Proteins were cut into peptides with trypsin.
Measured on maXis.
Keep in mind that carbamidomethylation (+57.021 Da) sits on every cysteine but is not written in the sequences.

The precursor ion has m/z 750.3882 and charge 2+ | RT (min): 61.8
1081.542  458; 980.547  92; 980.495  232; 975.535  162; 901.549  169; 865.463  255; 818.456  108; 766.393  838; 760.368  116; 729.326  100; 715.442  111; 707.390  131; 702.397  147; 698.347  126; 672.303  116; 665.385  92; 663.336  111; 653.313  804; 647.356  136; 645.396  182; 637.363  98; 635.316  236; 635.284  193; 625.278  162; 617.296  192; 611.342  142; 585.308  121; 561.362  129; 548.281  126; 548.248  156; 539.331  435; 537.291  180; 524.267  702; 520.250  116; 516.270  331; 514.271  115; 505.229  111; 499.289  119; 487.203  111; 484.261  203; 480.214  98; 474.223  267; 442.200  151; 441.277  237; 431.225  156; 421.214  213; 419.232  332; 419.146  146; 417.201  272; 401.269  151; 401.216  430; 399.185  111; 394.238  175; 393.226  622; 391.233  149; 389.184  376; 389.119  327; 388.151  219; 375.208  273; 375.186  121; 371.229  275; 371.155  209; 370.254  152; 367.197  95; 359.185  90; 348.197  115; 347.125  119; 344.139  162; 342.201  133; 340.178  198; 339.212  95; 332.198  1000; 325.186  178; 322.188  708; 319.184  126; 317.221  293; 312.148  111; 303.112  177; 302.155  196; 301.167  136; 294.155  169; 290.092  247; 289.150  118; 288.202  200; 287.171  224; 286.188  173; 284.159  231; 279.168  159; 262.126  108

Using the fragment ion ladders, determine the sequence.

The precursor at m/z 750.3882 with charge 2+ has a neutral mass of 1498.762 Da.

In the y series, reading runs from the C-terminus and begins at water plus a proton (19.018):
y2 322.188: +303.170 = a gap that may be F + R (this step gives no order)
y3 393.226: +71.038 = A
y4 524.267: +131.041 = M
y5 653.313: +129.046 = E
y6 766.393: +113.080 = L/I
y7 865.463: +99.070 = V
y8 980.495: +115.032 = D
y9 1081.542: +101.047 = T
The gap from the last y ion to the whole peptide (MH+) is 418.23, which corresponds to a gap, not read here

b ions, from the N-terminus, starting at a proton (1.007):
b 332.198: +331.191 = a gap, not read here
b 419.232: +87.034 = S

Reading, N- to C-terminus: <331.191>STDVLEMA<303.170> (unresolved stretches are given as masses). L is written for L/I.

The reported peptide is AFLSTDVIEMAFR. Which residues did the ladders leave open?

The gap of 331.191 is AFL, calculated 331.190.
The gap of 303.170 is FR, calculated 303.170.
The whole peptide comes to 1498.749 Da, against 1498.762 measured.

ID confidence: confident, 99%
Fragment ions:
332.198 → b3
766.393 → y6
653.313 → y5
322.188 → y2
524.267 → y4
393.226 → y3
1081.542 → y9
401.216 → b4-18
419.232 → b4
417.201 → internal-LSTD
865.463 → y7
980.495 → y8
617.296 → b6-18
391.233 → a4
342.201 → internal-VIE
375.186 → y6-17^2+